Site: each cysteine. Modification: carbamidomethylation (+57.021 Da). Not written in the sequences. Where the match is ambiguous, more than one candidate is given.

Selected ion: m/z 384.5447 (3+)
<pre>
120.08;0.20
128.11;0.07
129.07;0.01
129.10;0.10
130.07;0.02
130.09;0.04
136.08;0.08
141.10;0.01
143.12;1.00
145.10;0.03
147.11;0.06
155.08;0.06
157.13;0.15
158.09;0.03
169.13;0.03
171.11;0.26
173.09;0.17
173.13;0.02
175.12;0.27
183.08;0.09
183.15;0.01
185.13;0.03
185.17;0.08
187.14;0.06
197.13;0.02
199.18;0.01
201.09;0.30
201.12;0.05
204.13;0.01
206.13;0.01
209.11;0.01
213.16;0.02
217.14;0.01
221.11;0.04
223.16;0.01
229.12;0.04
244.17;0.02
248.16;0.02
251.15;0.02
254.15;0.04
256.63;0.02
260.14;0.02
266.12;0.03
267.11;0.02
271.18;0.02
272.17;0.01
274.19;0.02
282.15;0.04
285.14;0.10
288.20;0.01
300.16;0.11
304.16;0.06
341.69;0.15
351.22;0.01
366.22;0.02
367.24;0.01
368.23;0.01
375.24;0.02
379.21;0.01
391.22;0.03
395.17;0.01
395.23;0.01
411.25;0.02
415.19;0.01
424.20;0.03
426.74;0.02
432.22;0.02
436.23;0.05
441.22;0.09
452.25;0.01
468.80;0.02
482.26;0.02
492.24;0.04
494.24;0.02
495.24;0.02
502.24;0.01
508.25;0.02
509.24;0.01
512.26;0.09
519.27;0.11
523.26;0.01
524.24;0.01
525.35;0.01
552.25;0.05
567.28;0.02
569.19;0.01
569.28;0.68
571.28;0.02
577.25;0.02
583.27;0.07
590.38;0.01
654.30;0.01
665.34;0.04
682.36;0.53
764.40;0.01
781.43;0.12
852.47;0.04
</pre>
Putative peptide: AVEAVLGAHER (99%)
Theoretical neutral mass: 1150.6095 Da
Precursor error: +2.4 ppm
Backbone bonds with an ion: 9 of 10
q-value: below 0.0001
Measured neutral mass: 1150.612 Da
Ions assigned: 175.12 [y1], 304.16 [y2], 441.22 [y3], 221.11 [y3^2], 512.26 [y4], 256.63 [y4^2], 569.28 [y5], 285.14 [y5^2], 682.36 [y6], 341.69 [y6^2], 781.43 [y7], 391.22 [y7^2], 852.47 [y8], 426.74 [y8^2], 171.11 [b2], 300.16 [b3], 158.09 [y1-NH3], 424.20 [y3-NH3], 495.24 [y4-NH3], 552.25 [y5-NH3], 665.34 [y6-NH3], 764.40 [y7-NH3], 482.26 [y9-H2O^2], 282.15 [b3-H2O], 452.25 [b5-H2O], 143.12 [a2], 129.07 [int(GA)], 173.09 [int(EA-CO)], 183.08 [int(EA-H2O)], 185.17 [int(VL-CO)], 201.09 [int(EA)], 201.12 [int(VE-CO)], 213.16 [int(VL)], 229.12 [int(VE)], 266.12 [int(GAH)], 267.11 [int(HE)], 379.21 [int(LGAH)], 395.17 [int(GAHE)]

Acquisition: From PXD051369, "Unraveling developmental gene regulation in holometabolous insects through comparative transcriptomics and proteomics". Sample origin: Bombyx mori. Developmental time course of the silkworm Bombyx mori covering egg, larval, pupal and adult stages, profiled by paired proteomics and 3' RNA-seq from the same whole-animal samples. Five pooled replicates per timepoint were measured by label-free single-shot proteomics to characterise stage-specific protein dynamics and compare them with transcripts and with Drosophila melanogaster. Digest: trypsin. Data were collected with HCD fragmentation on Orbitrap Exploris 480.